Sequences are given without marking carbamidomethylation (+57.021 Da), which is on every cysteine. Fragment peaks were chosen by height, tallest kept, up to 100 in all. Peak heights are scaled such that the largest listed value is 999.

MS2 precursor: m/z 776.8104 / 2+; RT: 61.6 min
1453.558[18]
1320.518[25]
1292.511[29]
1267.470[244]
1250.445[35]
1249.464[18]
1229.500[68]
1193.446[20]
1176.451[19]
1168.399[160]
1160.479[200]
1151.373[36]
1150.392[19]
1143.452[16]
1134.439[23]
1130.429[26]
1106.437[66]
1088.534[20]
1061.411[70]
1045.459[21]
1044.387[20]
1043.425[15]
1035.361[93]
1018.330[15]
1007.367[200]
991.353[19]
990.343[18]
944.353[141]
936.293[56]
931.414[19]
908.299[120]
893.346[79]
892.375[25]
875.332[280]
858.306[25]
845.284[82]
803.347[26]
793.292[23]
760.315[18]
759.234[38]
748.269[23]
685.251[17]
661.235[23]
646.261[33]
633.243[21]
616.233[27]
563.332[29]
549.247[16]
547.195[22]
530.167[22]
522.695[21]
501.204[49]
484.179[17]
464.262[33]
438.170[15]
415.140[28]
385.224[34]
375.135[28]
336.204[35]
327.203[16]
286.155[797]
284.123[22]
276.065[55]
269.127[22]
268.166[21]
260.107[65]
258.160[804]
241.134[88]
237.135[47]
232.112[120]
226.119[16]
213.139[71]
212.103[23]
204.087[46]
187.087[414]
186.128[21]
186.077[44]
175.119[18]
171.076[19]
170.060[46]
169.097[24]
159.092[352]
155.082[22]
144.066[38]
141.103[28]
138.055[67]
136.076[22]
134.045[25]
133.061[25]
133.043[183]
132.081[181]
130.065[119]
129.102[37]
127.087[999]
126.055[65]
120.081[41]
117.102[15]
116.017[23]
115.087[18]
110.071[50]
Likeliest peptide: VWVCDRDNDCVD [0.99]
Formula: C62H93N19O24S2; Error: -1.3 ppm; Matched intensity: 47%; Backbone bonds with an ion: 9 of 11; Protein match: Prolow-density lipoprotein receptor-related protein 1 (Lrp1, Q91ZX7); Protein positions: 3471-3482; Taxon: Mus musculus; Termini: one end was not made by the enzyme; Stretches of unproven order: C4-D5, R6-D7
Fragment annotation: imm. C(cam) = 133.043, y1+ = 134.045, imm. W = 159.092, int(VC-CO) = 232.112, a2+ = 258.160, int(VC) = 260.107, int(CD) = 276.065, b2+ = 286.155, y3-H2O+ = 375.135, b3+ = 385.224, y7-H2O++ = 438.170, int(DRDN) = 501.204, int(CDRD) = 547.195, y7-H2O+ = 875.332, y7+ = 893.346, b7+ = 931.414, y8-NH3+ = 991.353, b8+ = 1045.459, b9-NH3+ = 1143.452, y9-H2O+ = 1150.392, y9-NH3+ = 1151.373, b9+ = 1160.479, y9+ = 1168.399, y10-H2O+ = 1249.464, y10-NH3+ = 1250.445, y10+ = 1267.470, a10+ = 1292.511, b10+ = 1320.518, y11+ = 1453.558

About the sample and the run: In terms of species, the sample is from Mus musculus. Sample conditions: material: liver. Protease: trypsin. Instrument for these spectra: LTQ Orbitrap Velos.